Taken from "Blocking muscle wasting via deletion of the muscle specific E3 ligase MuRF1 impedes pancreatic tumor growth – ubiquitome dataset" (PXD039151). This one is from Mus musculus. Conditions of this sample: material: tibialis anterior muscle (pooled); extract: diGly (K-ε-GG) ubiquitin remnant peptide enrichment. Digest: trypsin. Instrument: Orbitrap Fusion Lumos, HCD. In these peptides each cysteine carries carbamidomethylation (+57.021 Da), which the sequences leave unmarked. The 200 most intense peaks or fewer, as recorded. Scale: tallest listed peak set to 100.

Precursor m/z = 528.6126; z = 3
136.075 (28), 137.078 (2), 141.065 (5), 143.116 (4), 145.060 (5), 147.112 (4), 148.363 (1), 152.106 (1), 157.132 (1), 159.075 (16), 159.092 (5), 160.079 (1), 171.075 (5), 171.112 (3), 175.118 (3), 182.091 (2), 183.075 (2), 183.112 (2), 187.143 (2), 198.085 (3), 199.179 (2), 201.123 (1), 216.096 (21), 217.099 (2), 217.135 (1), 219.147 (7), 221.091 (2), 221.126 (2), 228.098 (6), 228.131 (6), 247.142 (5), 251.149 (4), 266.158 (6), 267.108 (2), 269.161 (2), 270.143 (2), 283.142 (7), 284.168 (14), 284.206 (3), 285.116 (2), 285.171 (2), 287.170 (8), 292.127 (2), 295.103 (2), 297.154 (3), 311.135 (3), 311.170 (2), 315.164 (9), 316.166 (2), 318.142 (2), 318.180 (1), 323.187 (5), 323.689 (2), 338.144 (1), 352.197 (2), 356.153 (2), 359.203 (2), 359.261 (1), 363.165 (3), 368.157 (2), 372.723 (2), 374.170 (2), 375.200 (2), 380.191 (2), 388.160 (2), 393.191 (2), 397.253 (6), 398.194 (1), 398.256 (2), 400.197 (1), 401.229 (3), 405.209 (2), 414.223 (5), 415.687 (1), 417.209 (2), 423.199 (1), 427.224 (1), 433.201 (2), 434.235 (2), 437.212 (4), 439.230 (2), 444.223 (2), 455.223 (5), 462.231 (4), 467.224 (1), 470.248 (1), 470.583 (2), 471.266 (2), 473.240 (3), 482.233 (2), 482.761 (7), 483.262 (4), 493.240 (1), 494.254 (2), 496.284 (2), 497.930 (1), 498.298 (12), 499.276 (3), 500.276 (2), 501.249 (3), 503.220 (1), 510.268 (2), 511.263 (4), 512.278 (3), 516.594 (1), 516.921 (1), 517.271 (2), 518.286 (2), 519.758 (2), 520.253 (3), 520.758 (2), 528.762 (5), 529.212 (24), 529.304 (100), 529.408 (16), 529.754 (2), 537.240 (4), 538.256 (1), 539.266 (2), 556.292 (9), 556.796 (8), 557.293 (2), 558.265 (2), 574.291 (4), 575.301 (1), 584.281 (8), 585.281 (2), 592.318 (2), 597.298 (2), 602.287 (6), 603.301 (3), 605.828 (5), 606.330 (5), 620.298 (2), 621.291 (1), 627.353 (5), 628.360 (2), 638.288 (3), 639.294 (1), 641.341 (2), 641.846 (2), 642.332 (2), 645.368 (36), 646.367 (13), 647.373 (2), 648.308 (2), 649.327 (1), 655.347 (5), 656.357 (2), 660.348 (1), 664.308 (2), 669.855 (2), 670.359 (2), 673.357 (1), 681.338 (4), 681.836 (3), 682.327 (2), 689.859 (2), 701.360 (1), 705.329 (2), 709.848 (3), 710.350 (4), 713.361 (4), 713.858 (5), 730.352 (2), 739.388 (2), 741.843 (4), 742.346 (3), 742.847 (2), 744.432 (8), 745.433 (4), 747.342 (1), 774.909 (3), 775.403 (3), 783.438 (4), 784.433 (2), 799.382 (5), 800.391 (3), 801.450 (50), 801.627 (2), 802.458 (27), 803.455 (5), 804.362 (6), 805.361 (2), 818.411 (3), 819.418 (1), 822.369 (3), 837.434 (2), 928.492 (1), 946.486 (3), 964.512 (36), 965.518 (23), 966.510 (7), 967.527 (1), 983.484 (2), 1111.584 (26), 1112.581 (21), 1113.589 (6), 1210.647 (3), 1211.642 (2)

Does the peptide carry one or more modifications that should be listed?
No, nothing to report.

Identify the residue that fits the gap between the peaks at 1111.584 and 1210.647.
Measured gap 99.063 versus residue mass 99.068: a match to valine (V).

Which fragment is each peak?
[(147.11, "y1"), (284.17, "y2"), (397.25, "y3"), (498.30, "y4"), (645.37, "y5"), (323.19, "y5++"), (744.43, "y6"), (372.72, "y6++"), (801.45, "y7"), (401.23, "y7++"), (964.51, "y8"), (482.76, "y8++"), (1111.58, "y9"), (556.29, "y9++"), (1210.65, "y10"), (605.83, "y10++"), (641.34, "y11++"), (669.86, "y12++"), (713.36, "y13++"), (159.08, "b2"), (620.30, "b7"), (266.16, "y2-H2O"), (627.35, "y5-H2O"), (783.44, "y7-H2O"), (141.07, "b2-H2O"), (228.10, "b3-H2O"), (285.12, "b4-H2O"), (356.15, "b5-H2O"), (455.22, "b6-H2O"), (602.29, "b7-H2O"), (822.37, "b9-H2O"), (710.35, "b14-H2O++"), (143.12, "AV-CO internal"), (145.06, "SG internal"), (171.11, "AV internal"), (198.09, "SGA-H2O internal"), (216.10, "SGA internal"), (219.15, "VF-CO internal"), (221.09, "YG internal"), (228.13, "GAV internal"), (247.14, "VF internal"), (251.15, "LH internal"), (283.14, "FY-CO internal"), (311.14, "FY internal"), (315.16, "SGAV internal"), (318.18, "AVF internal"), (352.20, "TLH internal"), (368.16, "FYG internal"), (375.20, "GAVF internal"), (405.21, "GVFT internal"), (467.22, "VFYG internal"), (136.08, "Imm-Y"), (137.08, "Imm-Y iso1"), (160.08, "b2 iso1"), (217.10, "SGA internal iso1"), (285.17, "y2 iso1"), (316.17, "SGAV internal iso1"), (323.69, "y5++ iso1"), (398.26, "y3 iso1"), (483.26, "y8++ iso1"), (556.80, "y9++ iso1"), (557.29, "y9++ iso2"), (606.33, "y10++ iso1"), (628.36, "y5-H2O iso1"), (641.85, "y11++ iso1"), (646.37, "y5 iso1"), (647.37, "y5 iso2"), (670.36, "y12++ iso1"), (713.86, "y13++ iso1"), (745.43, "y6 iso1"), (802.46, "y7 iso1"), (803.46, "y7 iso2"), (965.52, "y8 iso1"), (1112.58, "y9 iso1"), (1113.59, "y9 iso2"), (1211.64, "y10 iso1")]

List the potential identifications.
GTSGAVFYGVFTLHK
Reliability: high
Not ruled out: none

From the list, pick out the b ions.
b2 and b7.